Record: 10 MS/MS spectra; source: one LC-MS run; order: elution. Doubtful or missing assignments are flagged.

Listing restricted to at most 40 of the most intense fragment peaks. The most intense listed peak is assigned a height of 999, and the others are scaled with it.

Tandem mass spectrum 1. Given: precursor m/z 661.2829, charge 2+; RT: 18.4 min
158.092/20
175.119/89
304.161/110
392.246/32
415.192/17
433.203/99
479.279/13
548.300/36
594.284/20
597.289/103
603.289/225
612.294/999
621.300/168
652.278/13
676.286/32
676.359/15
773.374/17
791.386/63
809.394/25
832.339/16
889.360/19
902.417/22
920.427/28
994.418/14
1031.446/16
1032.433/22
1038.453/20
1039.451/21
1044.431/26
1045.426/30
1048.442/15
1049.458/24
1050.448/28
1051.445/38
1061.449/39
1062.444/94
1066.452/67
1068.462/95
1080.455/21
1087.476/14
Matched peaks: 175.119 is y1 +R; 304.161 is y2 +E; 433.203 is y3 +E; 676.286 is y5 +QD; 392.246 is b1 +[TMTpro]-S; 479.279 is b2 +S; 889.360 is b5 +S[Phospho]QD; 158.092 is y1-NH3; 415.192 is y3-H2O; 832.339 is y7-H3PO4; 548.300 is b3-H3PO4; 676.359 is b4-H3PO4; 791.386 is b5-H3PO4; 920.427 is b6-H3PO4; 612.294 is parent-H3PO4²⁺; 652.278 is parent-H2O²⁺
Peptide call: [TMTpro]-SSS[Phospho]QDEER, 95%
Modified residues: a TMTpro tag on the N-terminus and phosphorylation on S3
Precursor mass error: -0.5 ppm
Intensity explained: 58%
Bond coverage: 6 of 7
Neutral mass: 1320.551 Da

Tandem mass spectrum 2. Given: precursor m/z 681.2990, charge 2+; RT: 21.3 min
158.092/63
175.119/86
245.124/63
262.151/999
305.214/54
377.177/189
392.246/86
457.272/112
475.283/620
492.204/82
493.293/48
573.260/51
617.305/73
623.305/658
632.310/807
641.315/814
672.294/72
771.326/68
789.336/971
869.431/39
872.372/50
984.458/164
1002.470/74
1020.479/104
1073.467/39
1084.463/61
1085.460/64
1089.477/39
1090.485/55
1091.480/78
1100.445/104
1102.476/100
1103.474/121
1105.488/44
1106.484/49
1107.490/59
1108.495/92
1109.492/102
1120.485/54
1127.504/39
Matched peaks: 175.119 is y1 +R; 262.151 is y2 +S; 377.177 is y3 +D; 492.204 is y4 +D; 789.336 is y7 +PAE; 392.246 is b1 +[TMTpro]-S; 573.260 is b2 +T[Phospho]; 1100.445 is b7; 158.092 is y1-NH3; 245.124 is y2-NH3; 771.326 is y7-H2O; 872.372 is y8-H3PO4; 475.283 is b2-H3PO4; 1002.470 is b7-H3PO4; 632.310 is parent-H3PO4²⁺; 672.294 is parent-H2O²⁺; 305.214 is tag ion
Peptide call: [TMTpro]-ST[Phospho]PAEDDSR, 99%
Modified residues: a TMTpro tag on the N-terminus and phosphorylation on T2
Precursor mass error: +0.1 ppm
Intensity explained: 60%
Bond coverage: 6 of 8
Neutral mass: 1360.583 Da

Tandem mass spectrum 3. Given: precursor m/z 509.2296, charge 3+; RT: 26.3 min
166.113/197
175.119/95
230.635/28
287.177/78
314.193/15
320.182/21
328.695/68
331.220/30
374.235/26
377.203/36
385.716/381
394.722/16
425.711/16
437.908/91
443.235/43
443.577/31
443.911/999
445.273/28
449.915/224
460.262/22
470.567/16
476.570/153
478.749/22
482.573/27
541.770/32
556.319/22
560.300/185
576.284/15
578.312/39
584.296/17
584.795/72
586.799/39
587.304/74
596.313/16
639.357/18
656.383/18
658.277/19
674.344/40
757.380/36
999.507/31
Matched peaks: 175.119 is y1 +R; 331.220 is y2 +R; 166.113 is y2²⁺; 460.262 is y3 +E; 230.635 is y3²⁺; 287.177 is y4²⁺ +L; 658.277 is b3 +[TMTpro]-S[Phospho]AD; 314.193 is y2-NH3; 443.235 is y3-NH3; 556.319 is y4-NH3; 656.383 is y5-H3PO4; 328.695 is y5-H3PO4²⁺; 385.716 is y6-H3PO4²⁺; 478.749 is y8-H3PO4²⁺; 445.273 is b2-H3PO4; 560.300 is b3-H3PO4; 674.344 is b4-H3PO4; 476.570 is parent-H3PO4³⁺
Peptide call: [TMTpro]-S[Phospho]ADNT[Phospho]LERR, 99%
Modified residues: a TMTpro tag on the N-terminus, phosphorylation on S1 and phosphorylation on T5
Precursor mass error: +0.7 ppm
Intensity explained: 43%
Bond coverage: 5 of 8
Neutral mass: 1524.667 Da

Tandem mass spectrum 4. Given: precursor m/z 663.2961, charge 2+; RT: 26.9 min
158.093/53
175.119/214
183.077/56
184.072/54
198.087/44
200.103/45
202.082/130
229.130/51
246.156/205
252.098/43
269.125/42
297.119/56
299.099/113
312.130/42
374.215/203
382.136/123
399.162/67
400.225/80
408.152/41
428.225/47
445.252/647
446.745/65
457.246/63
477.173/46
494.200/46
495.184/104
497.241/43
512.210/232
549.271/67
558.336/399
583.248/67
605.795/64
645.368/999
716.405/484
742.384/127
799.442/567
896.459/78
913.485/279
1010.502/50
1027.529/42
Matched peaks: 175.119 is y1 +R; 246.156 is y2 +A; 374.215 is y3 +Q; 445.252 is y4 +A; 558.336 is y5 +I; 645.368 is y6 +S; 716.405 is y7 +A; 158.093 is y1-NH3; 229.130 is y2-NH3; 428.225 is y4-NH3; 799.442 is y8-H3PO4; 400.225 is y8-H3PO4²⁺; 913.485 is y9-H3PO4; 457.246 is y9-H3PO4²⁺; 1027.529 is y10-H3PO4; 183.077 is b2-H2O; 297.119 is b3-H2O; 512.210 is b5-H3PO4; 583.248 is b6-H3PO4; 184.072 is SN-H2O internal; 200.103 is AQ internal; 202.082 is SN internal
Peptide call: [Acetyl]-ASNNT[Phospho]ASIAQAR, 99%
Modified residues: acetylation on the N-terminus and phosphorylation on T5
Precursor mass error: +0.3 ppm
Intensity explained: 80%
Bond coverage: 7 of 11
Neutral mass: 1324.578 Da

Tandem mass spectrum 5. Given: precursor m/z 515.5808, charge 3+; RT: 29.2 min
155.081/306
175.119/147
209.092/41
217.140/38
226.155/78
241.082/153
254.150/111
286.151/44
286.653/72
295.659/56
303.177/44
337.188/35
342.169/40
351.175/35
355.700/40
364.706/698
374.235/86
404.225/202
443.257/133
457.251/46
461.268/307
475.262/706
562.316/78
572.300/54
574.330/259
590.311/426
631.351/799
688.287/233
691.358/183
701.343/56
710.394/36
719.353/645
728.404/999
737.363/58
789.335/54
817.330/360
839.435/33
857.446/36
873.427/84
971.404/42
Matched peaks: 175.119 is y1 +R; 303.177 is y2 +Q; 404.225 is y3 +T; 475.262 is y4 +A; 574.330 is y5 +V; 631.351 is y6 +G; 728.404 is y7 +P; 364.706 is y7²⁺; 857.446 is y8 +E; 688.287 is b3 +[TMTpro]-S[Phospho]SE; 817.330 is b4 +E; 971.404 is b6 +PG; 286.151 is y2-NH3; 457.251 is y4-H2O; 710.394 is y7-H2O; 355.700 is y7-H2O²⁺; 839.435 is y8-H2O; 461.268 is b2-H3PO4; 590.311 is b3-H3PO4; 719.353 is b4-H3PO4; 873.427 is b6-H3PO4; 789.335 is a4; 155.081 is PG internal; 254.150 is PGV internal
Peptide call: [TMTpro]-S[Phospho]SEEPGVATQR, 60%; [TMTpro]-SS[Phospho]EEPGVATQR, 40%
These differ only in where the modification sits.
Neutral mass: 1543.721 Da

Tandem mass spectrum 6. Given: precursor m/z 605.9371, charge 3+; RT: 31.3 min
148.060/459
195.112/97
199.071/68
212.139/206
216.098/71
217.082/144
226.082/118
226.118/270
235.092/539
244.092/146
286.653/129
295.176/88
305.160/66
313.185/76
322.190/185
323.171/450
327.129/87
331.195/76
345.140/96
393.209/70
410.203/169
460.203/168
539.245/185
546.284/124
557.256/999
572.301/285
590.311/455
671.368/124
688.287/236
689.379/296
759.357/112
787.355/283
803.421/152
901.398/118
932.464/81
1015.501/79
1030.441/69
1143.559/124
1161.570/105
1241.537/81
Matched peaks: 148.060 is y1 +E; 235.092 is y2 +S; 460.203 is y4 +PQ; 557.256 is y5 +P; 688.287 is b3 +[TMTpro]-TS[Phospho]D; 787.355 is b4 +V; 901.398 is b5 +N; 1030.441 is b6 +E; 217.082 is y2-H2O; 345.140 is y3-H2O; 539.245 is y5-H2O; 590.311 is b3-H3PO4; 689.379 is b4-H3PO4; 803.421 is b5-H3PO4; 932.464 is b6-H3PO4; 1161.570 is b8-H3PO4; 1241.537 is b8-H2O; 759.357 is a4; 195.112 is PP internal; 216.098 is QS internal; 226.082 is NE-H2O internal; 226.118 is QP internal; 244.092 is NE internal; 323.171 is QPP internal; 410.203 is PPQS internal
Peptide call: [TMTpro]-TS[Phospho]DVNETQPPQSE, 85%; [TMTpro]-T[Phospho]SDVNETQPPQSE, 10%
These differ only in where the modification sits.
Modified residues: a TMTpro tag on the N-terminus and phosphorylation on S2
Precursor mass error: -0.1 ppm
Intensity explained: 77%
Bond coverage: 8 of 12
Neutral mass: 1814.789 Da

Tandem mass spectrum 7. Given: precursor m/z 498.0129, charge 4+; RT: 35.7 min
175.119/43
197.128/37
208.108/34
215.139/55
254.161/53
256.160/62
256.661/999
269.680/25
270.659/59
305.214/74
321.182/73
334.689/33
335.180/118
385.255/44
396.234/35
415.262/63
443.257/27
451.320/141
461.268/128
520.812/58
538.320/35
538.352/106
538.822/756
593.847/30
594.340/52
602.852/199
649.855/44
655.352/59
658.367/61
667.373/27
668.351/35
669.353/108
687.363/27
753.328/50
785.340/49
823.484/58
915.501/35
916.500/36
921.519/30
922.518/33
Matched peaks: 451.320 is y1 +K[TMTpro]; 538.352 is y2 +S; 269.680 is y2²⁺; 823.484 is y5 +PST; 538.822 is y7²⁺ +PR; 602.852 is y8²⁺ +Q; 667.373 is y9²⁺ +E; 785.340 is b4; 593.847 is y8-H2O²⁺; 594.340 is y8-NH3²⁺; 658.367 is y9-H2O²⁺; 461.268 is b2-H3PO4; 687.363 is b4-H3PO4; 254.161 is PR internal; 305.214 is tag ion
Peptide call: [TMTpro]-SS[Phospho]PEQPRPSTSK[TMTpro], 85%; [TMTpro]-S[Phospho]SPEQPRPSTSK[TMTpro], 15%
These differ only in where the modification sits.
Modified residues: a TMTpro tag on the N-terminus, phosphorylation on S2 and a TMTpro tag on K12
Precursor mass error: -0.0 ppm
Intensity explained: 45%
Bond coverage: 6 of 11
Neutral mass: 1988.022 Da

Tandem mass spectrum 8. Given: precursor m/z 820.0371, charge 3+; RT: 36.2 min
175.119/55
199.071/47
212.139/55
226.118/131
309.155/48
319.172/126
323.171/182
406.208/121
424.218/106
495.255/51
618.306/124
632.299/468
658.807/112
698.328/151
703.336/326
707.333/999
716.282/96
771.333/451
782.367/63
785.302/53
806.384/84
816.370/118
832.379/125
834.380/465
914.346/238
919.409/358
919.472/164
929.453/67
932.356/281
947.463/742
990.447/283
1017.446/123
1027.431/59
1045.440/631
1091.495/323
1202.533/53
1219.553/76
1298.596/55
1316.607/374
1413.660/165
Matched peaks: 175.119 is y1 +R; 319.172 is y3 +GS; 632.299 is y6 +PSE; 703.336 is y7 +A; 832.379 is y8 +E; 919.409 is y9 +S; 990.447 is y10 +A; 1091.495 is y11 +T; 1219.553 is y12 +Q; 1316.607 is y13 +P; 658.807 is y13²⁺; 1413.660 is y14 +P; 707.333 is y14²⁺; 716.282 is b3 +[TMTpro]-S[Phospho]ED; 932.356 is b5 +SE; 1045.440 is b6 +L; 1202.533 is y12-NH3; 1298.596 is y13-H2O; 698.328 is y14-H2O²⁺; 618.306 is b3-H3PO4; 785.302 is b4-H2O; 834.380 is b5-H3PO4; 914.346 is b5-H2O; 947.463 is b6-H3PO4; 1027.431 is b6-H2O; 1017.446 is a6; 226.118 is PQ internal; 323.171 is PPQ internal; 424.218 is PPQT internal; 495.255 is PPQTA internal
Peptide call: [TMTpro]-S[Phospho]EDSELPPQTASEAPSEGSR, 99%
Modified residues: a TMTpro tag on the N-terminus and phosphorylation on S1
Precursor mass error: +1.0 ppm
Intensity explained: 86%
Bond coverage: 13 of 19
Neutral mass: 2457.089 Da

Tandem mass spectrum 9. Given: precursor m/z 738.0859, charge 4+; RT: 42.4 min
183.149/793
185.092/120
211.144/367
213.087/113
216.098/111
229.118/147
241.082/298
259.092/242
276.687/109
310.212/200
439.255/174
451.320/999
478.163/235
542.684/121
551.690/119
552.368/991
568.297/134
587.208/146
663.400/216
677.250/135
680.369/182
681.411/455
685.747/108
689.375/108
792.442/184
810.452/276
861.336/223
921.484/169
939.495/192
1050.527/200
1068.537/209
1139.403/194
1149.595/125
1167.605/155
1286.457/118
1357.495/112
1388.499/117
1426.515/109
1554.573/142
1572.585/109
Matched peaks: 451.320 is y1 +K[TMTpro]; 552.368 is y2 +T; 276.687 is y2²⁺; 681.411 is y3 +E; 810.452 is y4 +E; 939.495 is y5 +E; 1068.537 is y6 +E; 1167.605 is y7 +V; 689.375 is y9²⁺ +PI; 185.092 is b2 +[Acetyl]-AA; 1286.457 is b11; 1357.495 is b12 +A; 1572.585 is b14 +SQ; 663.400 is y3-H2O; 792.442 is y4-H2O; 921.484 is y5-H2O; 1050.527 is y6-H2O; 1149.595 is y7-H2O; 680.369 is y9-H2O²⁺; 861.336 is b8-H3PO4; 1139.403 is b10-H2O; 1426.515 is b13-H2O; 1554.573 is b14-H2O; 183.149 is PI-CO internal; 211.144 is PI internal; 216.098 is SQ internal; 229.118 is VE internal; 241.082 is EE-H2O internal; 259.092 is EE internal; 310.212 is PIV internal; 439.255 is PIVE internal; 568.297 is PIVEE internal
Peptide call: [Acetyl]-AAPEEHDS[Phospho]PTEASQPIVEEEETK[TMTpro], 98%
Modified residues: acetylation on the N-terminus, phosphorylation on S8 and a TMTpro tag on K23
Precursor mass error: +0.3 ppm
Intensity explained: 88%
Bond coverage: 11 of 22
Neutral mass: 2948.314 Da

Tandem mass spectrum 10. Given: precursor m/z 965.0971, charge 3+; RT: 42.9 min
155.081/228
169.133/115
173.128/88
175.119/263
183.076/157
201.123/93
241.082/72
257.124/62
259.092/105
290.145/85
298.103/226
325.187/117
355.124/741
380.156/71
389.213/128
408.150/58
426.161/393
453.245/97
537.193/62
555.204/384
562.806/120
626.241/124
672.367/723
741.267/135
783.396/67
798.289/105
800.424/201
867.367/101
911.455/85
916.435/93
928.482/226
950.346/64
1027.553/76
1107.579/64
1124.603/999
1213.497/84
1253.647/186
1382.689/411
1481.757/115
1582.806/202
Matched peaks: 175.119 is y1 +R; 290.145 is y2 +D; 389.213 is y3 +V; 672.367 is y6 +PSV; 800.424 is y7 +Q; 928.482 is y8 +Q; 1027.553 is y9 +V; 1124.603 is y10 +P; 562.806 is y10²⁺; 1253.647 is y11 +E; 1382.689 is y12 +E; 1481.757 is y13 +V; 1582.806 is y14 +T; 783.396 is y7-NH3; 911.455 is y8-NH3; 1107.579 is y10-NH3; 183.076 is b2-H3PO4; 298.103 is b3-H3PO4; 355.124 is b4-H3PO4; 426.161 is b5-H3PO4; 555.204 is b6-H3PO4; 626.241 is b7-H3PO4; 741.267 is b8-H3PO4; 798.289 is b9-H3PO4; 1213.497 is b13-H3PO4; 173.128 is VT-CO internal; 201.123 is VT internal; 241.082 is EE-H2O internal; 257.124 is QQ internal; 259.092 is EE internal; 325.187 is PVQ internal; 453.245 is PVQQ internal
Peptide call: [Acetyl]-S[Phospho]ADGAEADGSTQVTVEEPVQQPSVVDR, 99%
Modified residues: acetylation on the N-terminus and phosphorylation on S1
Precursor mass error: +1.1 ppm
Intensity explained: 90%
Bond coverage: 12 of 26
Neutral mass: 2892.269 Da

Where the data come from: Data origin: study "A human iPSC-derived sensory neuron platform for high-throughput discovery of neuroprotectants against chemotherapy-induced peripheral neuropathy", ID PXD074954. The sample was prepared from Homo sapiens. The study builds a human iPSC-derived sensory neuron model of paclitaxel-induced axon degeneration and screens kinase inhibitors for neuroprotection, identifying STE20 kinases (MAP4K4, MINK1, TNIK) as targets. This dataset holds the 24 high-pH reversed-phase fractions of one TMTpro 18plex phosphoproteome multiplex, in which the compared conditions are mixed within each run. The sample was digested using trypsin. The peptide ions were fragmented by HCD; the mass spectrometer was Orbitrap Ascend.